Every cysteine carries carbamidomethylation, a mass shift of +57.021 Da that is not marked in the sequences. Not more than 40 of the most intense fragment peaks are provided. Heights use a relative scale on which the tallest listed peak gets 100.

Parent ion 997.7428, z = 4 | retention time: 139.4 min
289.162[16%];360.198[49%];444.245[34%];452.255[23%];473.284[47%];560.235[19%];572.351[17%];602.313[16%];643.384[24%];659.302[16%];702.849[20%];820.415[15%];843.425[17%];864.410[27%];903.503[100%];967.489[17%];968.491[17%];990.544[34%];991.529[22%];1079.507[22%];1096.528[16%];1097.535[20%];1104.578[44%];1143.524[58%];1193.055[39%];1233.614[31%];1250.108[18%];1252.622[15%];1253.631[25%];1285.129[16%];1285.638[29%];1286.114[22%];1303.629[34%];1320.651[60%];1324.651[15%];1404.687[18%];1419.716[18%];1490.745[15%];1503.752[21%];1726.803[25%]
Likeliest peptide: ESDVWMSHADKVVELPEGFEVLAVSENSPYAVIANR
How sure: highly likely, 90%
Modifications: none | Mass error: +1.5 ppm | Matched intensity: 67% | Bonds covered: 16 of 35 | Organism: Aquifex aeolicus | Precursor neutral mass: 3986.942 Da | Residues the ladder does not order: E1-V13, E14-L15, P16-E20, P29-Y30, N35-R36
Peaks accounted for:
y2 289.162
y3 360.198
y8^2+ 452.255
y4 473.284
int(PEGFE) 560.235
y5 572.351
y6 643.384
int(PEGFEV) 659.302
y8 903.503
y9 990.544
y10 1104.578
b20^2+ 1143.524
b21^2+ 1193.055
y11 1233.614
y23^2+ 1252.622
b23^2+ 1285.129
b23^2+ isotope 1285.638
y12-NH3 1303.629
y12 1320.651
y13 1419.716
y14 1490.745
b15 1726.803
Likely interfering peptide: VDLVVFRENTDDVYAGVEFFAGTPEAK (3+, m/z 996.82): y4 444.245, y6 602.313, y8 820.415, y9 967.489, y10 1096.528

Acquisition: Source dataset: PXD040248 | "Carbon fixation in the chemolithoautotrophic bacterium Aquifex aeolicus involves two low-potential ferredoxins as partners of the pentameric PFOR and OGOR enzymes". Species: Aquifex aeolicus. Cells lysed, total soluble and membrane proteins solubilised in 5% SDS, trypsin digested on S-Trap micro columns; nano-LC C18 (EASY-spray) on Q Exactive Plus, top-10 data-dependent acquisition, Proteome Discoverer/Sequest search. Proteins were cut into peptides with trypsin. Fragmented using HCD.